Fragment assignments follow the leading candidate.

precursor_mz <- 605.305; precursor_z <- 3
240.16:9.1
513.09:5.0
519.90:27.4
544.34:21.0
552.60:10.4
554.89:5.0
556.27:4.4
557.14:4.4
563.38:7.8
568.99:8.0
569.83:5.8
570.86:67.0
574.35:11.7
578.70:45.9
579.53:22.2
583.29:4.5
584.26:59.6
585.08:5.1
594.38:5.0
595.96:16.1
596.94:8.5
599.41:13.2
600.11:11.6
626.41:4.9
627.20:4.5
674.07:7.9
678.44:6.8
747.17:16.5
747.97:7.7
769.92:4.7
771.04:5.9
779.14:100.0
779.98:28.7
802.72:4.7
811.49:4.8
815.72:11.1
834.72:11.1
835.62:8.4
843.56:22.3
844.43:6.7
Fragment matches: 563.38 is y5; 678.44 is y6; 815.72 is y7; 674.07 is y12++; 779.14 is y14++; 519.90 is y14+++; 843.56 is y15++; 568.99 is b10++; 626.41 is b11++; 834.72 is y15-H2O++; 240.16 is b2-H2O; 811.49 is b15-H2O++; 599.41 is precursor-H2O+++
Matches:
* KEPLNM(+15.99)QAAHDFIGAR, probability 90%
Mods: oxidation on M6; Theoretical neutral mass: 1812.8941 Da; Order not shown by the fragments: P3-L4, N5-A9, F12-R16

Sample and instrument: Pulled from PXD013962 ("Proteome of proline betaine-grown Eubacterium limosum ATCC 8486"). In terms of species, the sample is from Eubacterium limosum. Conditions of this sample: strain: ATCC 8486; material: cells; medium: defined medium with 50 mM proline betaine; treatment: growth substrate proline betaine. Digestion of the proteins employed trypsin. Acquisition instrument: Orbitrap Fusion. Fragment tolerance: 0.5 m/z.